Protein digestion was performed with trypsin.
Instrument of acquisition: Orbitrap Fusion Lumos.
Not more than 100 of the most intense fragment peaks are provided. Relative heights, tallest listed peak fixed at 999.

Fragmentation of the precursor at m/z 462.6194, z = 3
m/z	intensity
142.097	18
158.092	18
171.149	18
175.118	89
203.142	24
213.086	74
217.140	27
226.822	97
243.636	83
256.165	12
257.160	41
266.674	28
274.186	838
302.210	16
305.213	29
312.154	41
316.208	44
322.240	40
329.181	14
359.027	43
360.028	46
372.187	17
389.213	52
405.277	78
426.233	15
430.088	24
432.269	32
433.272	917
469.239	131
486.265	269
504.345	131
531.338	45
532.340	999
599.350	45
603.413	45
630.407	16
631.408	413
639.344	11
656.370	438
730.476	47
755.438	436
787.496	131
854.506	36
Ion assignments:
ion	m/z
y1 +R	175.118
y2 +V	274.186
y3 +D	389.213
y4 +P	486.265
y4^2+	243.636
y5 +L	599.350
y6 +G	656.370
y7 +V	755.438
y8 +V	854.506
b1 +(+304.21)-Q	433.272
b2 +V	532.340
b3 +V	631.408
b4 +V	730.476
b5 +G	787.496
y1-NH3	158.092
y2-NH3	257.160
y3-NH3	372.187
y4-NH3	469.239
y6-NH3	639.344
a1	405.277
a2	504.345
a3	603.413
PD internal	213.086
VVG internal	256.165
PDV internal	312.154
whole tag	305.213
Candidates:
  (+304.21)-QVVVGLPDVR (confidence 99%)
Modifications: a TMTpro tag on the N-terminus | Calculated monoisotopic mass: 1384.8363 Da | Precursor error: +0.1 ppm | Matched intensity: 91% | Bond coverage: 9 of 9 | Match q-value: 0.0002 | Precursor neutral mass: 1384.836 Da | Order taken from the database: none